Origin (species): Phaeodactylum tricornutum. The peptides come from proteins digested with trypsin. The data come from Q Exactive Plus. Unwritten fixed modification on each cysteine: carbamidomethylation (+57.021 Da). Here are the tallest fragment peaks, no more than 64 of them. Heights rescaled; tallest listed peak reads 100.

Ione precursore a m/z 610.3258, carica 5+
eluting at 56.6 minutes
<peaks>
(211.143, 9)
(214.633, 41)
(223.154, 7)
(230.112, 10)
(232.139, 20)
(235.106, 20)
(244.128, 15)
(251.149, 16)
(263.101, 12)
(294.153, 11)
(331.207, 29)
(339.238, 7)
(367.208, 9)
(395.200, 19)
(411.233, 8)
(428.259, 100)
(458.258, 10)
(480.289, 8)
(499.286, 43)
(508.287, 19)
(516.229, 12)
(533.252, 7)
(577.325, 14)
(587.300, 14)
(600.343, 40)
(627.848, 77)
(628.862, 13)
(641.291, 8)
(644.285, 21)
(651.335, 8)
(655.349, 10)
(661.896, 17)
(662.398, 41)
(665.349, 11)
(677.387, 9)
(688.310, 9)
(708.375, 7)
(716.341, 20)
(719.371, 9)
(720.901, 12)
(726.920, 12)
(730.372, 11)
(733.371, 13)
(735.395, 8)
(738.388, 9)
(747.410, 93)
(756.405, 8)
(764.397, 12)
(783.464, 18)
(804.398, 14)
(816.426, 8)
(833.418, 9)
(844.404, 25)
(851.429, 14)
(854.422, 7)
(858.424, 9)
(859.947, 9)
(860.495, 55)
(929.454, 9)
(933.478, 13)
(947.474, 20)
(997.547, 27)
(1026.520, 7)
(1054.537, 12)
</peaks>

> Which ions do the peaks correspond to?
232.139 → y2
331.207 → y3
428.259 → y4
214.633 → y4 2+
600.343 → y6
747.410 → y7
860.495 → y8
997.547 → y9
499.286 → y9 2+
577.325 → y11 2+
627.848 → y12 2+
677.387 → y13 2+
720.901 → y14 2+
859.947 → y16 2+
933.478 → y17 2+
735.395 → y20 3+
458.258 → b4
587.300 → b5
294.153 → b5 2+
716.341 → b6
844.404 → b7
1054.537 → b9
665.349 → b11 2+
804.398 → b13 2+
411.233 → y4-NH3
851.429 → y16-NH3 2+
211.143 → int(PI)
223.154 → int(HL-CO)
251.149 → int(HL)
339.238 → int(PIK)
395.200 → int(TGVH)
516.229 → int(KEEE)
764.397 → int(PIKFYD)

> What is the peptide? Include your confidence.
SIKEEEQPIKFYDSVTGVHLFTAPVGR
Probability correct: 0.99

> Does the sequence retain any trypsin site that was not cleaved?
Missed cleavages: 2; C-terminal to K3 and K10.